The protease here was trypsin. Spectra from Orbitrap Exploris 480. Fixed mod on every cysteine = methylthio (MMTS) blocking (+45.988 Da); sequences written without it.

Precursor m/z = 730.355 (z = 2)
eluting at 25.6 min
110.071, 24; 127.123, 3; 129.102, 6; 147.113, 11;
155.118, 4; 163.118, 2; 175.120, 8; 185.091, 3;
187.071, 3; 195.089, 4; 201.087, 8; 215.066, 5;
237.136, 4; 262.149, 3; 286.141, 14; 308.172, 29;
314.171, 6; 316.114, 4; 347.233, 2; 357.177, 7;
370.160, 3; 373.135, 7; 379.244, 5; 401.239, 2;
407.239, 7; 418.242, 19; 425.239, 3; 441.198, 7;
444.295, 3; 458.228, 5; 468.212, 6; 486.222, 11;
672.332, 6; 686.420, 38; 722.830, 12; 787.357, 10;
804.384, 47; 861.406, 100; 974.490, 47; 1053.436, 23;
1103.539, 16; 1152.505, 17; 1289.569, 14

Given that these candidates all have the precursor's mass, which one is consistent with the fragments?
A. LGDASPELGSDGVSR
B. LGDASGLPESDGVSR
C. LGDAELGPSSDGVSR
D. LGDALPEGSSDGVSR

It is C, LGDAELGPSSDGVSR. Matches among the b and y ions: 6 for A, 6 for B, 10 for C and 6 for D.

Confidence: 0.99
Peak assignments:
  861.41 y9
  804.38 y8
  974.49 y10
  418.24 y4
  1103.54 y11
  286.14 b3
  486.22 b5
  787.36 y8-17
  175.12 y1
  201.09 internal AE
  373.14 internal GDAE
  357.18 b4
  314.17 internal AEL
  468.21 b5-18
  458.23 a5
  316.11 internal DAE
  185.09 internal PS
  187.07 internal DA
  262.15 y2